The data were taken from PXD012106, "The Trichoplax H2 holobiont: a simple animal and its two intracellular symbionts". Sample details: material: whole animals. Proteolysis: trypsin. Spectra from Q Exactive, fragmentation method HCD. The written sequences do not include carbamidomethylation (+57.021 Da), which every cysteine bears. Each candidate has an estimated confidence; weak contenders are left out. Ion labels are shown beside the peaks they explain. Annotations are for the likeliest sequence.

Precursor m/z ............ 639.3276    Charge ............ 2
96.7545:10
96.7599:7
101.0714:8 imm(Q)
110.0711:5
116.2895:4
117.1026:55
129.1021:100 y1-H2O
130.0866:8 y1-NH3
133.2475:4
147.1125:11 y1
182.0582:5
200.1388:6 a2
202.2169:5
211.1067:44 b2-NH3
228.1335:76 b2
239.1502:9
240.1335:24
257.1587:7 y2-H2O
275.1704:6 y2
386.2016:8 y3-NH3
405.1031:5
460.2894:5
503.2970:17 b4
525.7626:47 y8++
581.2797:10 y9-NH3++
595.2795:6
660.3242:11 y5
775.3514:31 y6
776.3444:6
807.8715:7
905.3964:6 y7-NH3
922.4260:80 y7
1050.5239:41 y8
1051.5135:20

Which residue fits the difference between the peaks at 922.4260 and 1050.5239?
Taking the difference yields 128.0979, in agreement with lysine (K), residue mass 128.0950.

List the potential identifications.
VQKFDEQQQK
Conf.: secure, 99%
Not ruled out: none found